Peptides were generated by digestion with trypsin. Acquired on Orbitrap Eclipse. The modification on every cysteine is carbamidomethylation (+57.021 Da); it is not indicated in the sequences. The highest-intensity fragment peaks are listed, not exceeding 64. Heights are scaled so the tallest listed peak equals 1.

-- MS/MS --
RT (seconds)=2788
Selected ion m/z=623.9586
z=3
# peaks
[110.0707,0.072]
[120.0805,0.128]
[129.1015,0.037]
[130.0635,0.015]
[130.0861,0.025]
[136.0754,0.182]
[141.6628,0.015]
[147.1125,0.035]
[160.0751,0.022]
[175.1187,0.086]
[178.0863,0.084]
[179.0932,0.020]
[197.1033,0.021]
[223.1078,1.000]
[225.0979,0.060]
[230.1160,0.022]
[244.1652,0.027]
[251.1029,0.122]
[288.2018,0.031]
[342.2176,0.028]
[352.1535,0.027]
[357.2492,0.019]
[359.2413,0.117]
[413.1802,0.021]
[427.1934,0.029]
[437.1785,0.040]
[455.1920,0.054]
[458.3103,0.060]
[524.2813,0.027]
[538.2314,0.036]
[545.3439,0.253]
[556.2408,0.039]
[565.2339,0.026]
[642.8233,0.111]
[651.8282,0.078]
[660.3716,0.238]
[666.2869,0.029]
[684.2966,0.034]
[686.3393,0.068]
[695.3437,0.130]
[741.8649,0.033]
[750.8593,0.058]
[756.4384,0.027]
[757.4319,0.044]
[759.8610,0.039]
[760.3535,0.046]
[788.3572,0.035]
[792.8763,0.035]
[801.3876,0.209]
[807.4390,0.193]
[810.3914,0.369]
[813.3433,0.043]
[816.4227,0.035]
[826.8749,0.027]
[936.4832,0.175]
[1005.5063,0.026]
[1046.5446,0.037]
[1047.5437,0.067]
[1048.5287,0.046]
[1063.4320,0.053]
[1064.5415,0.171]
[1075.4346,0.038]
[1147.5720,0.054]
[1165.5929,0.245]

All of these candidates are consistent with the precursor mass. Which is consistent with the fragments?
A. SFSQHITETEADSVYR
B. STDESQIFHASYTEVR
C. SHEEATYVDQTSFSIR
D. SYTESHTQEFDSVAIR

Chosen: D (SYTESHTQEFDSVAIR).

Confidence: 99%
What each peak is: 110.0707 -> immonium H, 120.0805 -> immonium F, 136.0754 -> immonium Y, 175.1187 -> y1, 197.1033 -> int(SH-28), 223.1078 -> a2, 225.0979 -> int(SH), 230.1160 -> int(TQ), 251.1029 -> b2, 288.2018 -> y2, 342.2176 -> y3-17, 352.1535 -> b3, 359.2413 -> y3, 455.1920 -> int(TESH), 458.3103 -> y4, 545.3439 -> y5, 642.8233 -> y11-18^2, 651.8282 -> y11^2, 660.3716 -> y6, 686.3393 -> y12-18^2, 695.3437 -> y12^2, 750.8593 -> y13-18^2, 759.8610 -> y13^2, 801.3876 -> y14-18^2, 807.4390 -> y7, 810.3914 -> y14^2, 936.4832 -> y8, 1046.5446 -> y9-18, 1063.4320 -> b9, 1064.5415 -> y9, 1147.5720 -> y10-18, 1165.5929 -> y10